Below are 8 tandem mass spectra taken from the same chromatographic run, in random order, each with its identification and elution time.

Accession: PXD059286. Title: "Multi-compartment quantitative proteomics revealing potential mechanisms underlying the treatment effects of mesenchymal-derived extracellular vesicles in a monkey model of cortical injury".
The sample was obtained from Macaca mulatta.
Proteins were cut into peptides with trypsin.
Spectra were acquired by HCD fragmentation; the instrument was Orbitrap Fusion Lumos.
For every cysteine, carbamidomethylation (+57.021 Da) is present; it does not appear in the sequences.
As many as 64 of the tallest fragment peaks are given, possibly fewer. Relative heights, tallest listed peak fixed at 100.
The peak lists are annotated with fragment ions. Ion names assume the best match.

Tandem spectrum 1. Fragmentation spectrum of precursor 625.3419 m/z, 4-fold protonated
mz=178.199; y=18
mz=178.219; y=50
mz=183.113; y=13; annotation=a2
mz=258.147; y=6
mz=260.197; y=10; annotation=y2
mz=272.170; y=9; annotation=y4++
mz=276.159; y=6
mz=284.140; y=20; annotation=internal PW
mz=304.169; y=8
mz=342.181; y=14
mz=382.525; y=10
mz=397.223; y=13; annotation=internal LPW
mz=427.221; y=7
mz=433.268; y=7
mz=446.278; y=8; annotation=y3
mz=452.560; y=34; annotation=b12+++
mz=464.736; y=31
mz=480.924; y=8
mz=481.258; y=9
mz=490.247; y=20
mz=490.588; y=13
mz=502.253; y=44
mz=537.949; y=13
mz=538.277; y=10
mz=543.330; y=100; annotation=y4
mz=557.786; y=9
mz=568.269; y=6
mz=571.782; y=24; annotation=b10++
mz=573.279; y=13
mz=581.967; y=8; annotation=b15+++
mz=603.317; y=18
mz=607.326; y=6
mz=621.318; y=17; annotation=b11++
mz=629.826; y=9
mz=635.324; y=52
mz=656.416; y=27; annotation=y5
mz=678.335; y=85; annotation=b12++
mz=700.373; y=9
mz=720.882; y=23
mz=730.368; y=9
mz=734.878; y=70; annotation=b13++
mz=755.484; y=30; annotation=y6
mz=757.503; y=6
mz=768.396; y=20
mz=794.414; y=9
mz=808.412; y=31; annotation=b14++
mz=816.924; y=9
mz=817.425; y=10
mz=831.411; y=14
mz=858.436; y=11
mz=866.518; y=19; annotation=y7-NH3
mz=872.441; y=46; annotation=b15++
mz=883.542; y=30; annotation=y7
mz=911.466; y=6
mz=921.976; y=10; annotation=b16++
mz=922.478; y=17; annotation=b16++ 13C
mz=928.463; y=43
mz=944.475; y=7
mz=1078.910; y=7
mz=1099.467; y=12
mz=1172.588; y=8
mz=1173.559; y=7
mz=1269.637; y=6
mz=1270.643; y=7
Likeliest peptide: (pyro)-QVPAHARDFHVNLFQVLPWLK [99%]
Retention time: 141.0 min

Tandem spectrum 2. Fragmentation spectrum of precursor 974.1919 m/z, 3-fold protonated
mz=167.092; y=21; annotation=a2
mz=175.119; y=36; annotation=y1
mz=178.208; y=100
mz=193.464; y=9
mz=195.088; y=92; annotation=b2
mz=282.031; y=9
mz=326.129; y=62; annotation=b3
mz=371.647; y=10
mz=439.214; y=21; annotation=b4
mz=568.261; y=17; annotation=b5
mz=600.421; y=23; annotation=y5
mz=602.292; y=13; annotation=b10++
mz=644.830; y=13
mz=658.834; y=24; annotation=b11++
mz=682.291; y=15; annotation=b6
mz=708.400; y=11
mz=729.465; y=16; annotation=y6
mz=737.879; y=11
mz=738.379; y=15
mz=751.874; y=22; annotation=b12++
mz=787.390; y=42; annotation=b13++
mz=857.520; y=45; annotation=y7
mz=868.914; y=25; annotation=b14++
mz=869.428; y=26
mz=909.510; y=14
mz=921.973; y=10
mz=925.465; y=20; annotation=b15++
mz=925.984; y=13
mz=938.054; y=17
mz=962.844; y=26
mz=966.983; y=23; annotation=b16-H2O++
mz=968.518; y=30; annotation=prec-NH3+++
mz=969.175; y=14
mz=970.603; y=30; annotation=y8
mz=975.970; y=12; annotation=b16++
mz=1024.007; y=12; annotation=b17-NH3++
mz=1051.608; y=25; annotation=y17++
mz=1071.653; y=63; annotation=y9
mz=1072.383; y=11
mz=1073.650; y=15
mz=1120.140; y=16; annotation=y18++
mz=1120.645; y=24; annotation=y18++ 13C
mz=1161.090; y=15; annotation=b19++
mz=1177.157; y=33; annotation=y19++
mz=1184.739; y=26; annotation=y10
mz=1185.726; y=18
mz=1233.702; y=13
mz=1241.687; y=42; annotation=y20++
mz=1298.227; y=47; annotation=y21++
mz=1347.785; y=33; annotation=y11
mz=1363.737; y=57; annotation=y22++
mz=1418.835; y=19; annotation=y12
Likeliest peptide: GHMLENHVERLWAYLTIQELLAKR [99%]
Retention time: 129.8 min

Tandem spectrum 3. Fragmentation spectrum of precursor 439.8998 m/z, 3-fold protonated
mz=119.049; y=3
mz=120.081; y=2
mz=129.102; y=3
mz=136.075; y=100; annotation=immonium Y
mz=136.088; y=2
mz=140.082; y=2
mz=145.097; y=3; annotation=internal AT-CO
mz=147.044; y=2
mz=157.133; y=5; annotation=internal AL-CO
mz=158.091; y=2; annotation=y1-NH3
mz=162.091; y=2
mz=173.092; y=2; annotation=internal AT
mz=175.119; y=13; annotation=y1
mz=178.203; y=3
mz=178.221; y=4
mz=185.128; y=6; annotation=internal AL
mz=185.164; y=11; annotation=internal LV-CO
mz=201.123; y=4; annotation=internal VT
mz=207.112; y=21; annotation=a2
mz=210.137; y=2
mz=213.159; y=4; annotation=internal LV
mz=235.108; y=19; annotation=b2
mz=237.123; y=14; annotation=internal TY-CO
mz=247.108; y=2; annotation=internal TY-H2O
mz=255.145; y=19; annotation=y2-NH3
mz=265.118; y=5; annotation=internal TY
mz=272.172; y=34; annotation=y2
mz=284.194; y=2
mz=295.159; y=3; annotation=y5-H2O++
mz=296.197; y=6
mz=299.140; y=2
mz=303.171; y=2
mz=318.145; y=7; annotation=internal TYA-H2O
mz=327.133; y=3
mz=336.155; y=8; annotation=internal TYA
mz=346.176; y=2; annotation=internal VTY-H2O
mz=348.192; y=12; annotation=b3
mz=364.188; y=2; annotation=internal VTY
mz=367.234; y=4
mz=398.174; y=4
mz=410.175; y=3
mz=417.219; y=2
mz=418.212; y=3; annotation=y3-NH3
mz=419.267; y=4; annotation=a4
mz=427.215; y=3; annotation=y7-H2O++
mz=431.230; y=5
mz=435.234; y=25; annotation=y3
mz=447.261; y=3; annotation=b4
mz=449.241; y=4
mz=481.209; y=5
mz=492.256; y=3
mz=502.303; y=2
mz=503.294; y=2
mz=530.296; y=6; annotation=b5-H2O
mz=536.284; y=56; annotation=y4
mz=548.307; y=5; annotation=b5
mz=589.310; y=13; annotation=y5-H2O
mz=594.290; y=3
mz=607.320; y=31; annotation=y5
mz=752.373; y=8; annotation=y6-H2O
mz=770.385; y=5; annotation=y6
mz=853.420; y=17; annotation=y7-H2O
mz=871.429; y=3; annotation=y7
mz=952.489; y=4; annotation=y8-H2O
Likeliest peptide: YALVTYATYPR [99%]
Retention time: 75.3 min

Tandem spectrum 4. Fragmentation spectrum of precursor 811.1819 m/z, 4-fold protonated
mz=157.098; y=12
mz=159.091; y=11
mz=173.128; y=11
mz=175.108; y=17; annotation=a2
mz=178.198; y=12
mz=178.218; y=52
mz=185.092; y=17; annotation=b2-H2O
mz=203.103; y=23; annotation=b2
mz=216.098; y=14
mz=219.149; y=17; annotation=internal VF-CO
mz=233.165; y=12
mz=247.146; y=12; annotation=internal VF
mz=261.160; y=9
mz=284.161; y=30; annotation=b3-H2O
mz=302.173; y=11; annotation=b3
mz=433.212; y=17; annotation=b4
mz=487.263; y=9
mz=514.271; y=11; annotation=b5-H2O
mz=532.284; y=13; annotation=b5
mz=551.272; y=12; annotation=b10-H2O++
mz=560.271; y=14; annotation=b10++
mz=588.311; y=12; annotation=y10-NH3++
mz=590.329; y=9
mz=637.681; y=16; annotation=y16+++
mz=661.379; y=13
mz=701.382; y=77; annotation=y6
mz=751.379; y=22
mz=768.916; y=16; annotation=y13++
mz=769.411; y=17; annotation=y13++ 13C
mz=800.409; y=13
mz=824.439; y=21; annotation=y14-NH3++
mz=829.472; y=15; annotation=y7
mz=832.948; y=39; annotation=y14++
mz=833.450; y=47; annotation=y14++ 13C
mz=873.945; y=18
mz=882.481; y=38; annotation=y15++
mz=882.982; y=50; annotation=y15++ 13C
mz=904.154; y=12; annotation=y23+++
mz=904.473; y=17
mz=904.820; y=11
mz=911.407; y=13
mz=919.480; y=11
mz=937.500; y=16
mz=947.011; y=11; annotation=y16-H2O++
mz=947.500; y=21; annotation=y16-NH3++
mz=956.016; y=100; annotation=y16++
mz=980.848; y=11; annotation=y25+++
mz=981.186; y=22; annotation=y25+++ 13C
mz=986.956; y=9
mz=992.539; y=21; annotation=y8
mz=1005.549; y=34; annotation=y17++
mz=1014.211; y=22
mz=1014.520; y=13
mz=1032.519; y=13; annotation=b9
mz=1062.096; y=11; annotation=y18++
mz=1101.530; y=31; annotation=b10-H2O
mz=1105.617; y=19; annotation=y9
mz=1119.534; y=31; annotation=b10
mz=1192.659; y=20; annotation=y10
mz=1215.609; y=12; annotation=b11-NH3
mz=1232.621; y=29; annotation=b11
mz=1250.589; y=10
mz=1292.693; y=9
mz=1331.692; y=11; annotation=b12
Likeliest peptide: TTVMVKNEESLVFVQTDKSIYKPEQTVK [99%]
Retention time: 77.2 min

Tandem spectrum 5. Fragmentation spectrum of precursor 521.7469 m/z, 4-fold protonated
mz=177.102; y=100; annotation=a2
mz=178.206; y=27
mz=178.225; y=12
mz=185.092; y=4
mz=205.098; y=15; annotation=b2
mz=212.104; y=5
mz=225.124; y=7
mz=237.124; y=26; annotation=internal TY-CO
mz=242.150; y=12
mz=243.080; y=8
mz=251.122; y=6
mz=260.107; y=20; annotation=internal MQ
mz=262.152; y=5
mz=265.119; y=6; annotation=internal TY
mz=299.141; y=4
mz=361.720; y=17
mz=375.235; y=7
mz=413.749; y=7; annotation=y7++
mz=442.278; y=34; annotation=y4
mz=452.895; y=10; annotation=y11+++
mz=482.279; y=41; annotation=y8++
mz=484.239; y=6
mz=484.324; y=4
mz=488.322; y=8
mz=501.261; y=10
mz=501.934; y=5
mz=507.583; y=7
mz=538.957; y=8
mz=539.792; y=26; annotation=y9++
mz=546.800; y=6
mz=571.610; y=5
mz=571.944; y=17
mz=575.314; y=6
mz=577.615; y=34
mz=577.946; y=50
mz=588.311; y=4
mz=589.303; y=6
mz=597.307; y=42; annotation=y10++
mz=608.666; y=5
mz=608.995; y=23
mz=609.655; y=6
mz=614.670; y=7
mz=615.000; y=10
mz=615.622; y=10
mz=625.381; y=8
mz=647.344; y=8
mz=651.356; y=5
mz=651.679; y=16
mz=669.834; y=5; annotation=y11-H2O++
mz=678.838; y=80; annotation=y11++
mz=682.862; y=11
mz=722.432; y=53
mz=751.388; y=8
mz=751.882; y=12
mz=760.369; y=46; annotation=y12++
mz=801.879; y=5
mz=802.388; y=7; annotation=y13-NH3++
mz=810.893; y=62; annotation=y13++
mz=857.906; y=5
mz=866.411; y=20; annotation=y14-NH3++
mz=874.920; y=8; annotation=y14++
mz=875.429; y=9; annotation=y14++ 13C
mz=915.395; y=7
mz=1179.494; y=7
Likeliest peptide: GFMQTYYDDHLRDLGPR [99%]
Another precursor seems to contribute: LQQVLHAGSGPCLPHLLSR (4+, m/z 521.54): b2 242.15, y2 262.15, y3 375.24, y4 488.32, y5 625.38, y6 722.43
Retention time: 78.6 min

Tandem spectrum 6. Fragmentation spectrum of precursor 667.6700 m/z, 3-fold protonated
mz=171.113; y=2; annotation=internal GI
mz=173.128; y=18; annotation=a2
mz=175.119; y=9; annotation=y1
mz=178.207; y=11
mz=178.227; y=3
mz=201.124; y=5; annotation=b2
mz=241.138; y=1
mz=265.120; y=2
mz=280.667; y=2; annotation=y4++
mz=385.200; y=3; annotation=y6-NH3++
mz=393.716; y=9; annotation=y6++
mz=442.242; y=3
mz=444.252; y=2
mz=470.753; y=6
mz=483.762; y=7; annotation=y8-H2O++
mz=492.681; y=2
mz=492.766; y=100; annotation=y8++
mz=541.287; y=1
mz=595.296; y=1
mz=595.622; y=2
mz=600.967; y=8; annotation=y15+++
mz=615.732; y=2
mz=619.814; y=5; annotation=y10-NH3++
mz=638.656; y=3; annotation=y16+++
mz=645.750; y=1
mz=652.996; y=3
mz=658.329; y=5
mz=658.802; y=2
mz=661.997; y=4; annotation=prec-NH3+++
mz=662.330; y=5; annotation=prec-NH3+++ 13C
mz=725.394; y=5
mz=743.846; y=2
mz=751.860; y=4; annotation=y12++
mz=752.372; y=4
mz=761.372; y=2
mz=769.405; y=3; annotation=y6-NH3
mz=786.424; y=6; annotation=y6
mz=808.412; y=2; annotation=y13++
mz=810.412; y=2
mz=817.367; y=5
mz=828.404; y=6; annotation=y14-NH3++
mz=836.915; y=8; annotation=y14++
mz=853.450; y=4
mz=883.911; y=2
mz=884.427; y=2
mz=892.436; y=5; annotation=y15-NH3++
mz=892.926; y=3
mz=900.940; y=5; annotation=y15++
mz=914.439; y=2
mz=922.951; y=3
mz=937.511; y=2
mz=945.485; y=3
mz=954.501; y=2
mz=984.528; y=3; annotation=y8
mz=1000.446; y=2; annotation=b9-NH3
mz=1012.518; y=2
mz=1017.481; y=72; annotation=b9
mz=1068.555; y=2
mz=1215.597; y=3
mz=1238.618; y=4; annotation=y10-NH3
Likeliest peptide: SLQGICSRDPTPEQTRR [99%]
Retention time: 28.8 min

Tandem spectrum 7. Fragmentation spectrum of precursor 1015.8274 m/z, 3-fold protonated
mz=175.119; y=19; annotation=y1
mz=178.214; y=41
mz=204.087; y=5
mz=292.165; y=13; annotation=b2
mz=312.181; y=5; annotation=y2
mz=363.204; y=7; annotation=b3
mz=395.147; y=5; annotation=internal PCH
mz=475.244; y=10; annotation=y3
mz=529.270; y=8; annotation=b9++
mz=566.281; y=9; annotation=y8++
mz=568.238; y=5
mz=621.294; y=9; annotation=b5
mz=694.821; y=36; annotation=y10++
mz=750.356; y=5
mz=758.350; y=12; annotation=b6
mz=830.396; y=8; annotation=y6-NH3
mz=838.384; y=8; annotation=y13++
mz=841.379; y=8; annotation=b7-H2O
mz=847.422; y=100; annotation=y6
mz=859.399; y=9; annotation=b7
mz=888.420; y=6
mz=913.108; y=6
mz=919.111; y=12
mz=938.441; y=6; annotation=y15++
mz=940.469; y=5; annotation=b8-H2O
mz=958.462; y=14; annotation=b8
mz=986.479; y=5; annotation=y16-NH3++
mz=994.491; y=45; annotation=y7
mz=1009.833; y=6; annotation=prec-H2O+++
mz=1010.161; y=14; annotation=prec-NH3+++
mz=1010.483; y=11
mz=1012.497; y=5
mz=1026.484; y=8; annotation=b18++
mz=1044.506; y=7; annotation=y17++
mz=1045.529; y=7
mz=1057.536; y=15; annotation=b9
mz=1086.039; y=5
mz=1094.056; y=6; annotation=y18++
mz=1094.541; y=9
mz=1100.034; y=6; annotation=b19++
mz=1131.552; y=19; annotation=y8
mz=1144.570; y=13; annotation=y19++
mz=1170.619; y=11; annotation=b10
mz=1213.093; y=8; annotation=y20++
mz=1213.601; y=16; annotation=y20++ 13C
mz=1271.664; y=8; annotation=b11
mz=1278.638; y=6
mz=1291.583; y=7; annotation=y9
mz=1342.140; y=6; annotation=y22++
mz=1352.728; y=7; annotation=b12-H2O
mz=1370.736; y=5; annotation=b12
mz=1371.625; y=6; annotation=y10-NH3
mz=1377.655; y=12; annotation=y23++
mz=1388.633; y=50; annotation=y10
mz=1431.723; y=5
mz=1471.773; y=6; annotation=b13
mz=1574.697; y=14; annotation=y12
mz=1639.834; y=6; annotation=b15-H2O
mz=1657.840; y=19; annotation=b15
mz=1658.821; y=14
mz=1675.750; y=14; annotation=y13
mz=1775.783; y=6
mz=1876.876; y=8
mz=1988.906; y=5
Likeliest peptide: YKAEEHTVVLTVTGEPCHFPFQYHR [99%]
Retention time: 74.6 min

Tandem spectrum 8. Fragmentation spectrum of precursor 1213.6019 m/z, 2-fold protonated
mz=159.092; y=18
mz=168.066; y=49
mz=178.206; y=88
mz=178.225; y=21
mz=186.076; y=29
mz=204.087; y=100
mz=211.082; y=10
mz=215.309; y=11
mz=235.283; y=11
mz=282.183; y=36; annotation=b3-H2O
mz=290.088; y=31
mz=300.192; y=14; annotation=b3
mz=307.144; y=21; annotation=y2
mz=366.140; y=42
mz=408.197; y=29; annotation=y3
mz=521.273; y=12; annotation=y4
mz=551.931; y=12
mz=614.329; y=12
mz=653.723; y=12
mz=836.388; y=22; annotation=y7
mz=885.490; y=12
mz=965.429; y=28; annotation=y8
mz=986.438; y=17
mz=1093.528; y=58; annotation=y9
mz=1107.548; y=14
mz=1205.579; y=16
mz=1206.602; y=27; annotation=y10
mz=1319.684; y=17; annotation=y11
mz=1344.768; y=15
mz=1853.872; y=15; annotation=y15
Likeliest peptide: VSLLCQENYLIKEGEEITCK [99%]
Retention time: 117.7 min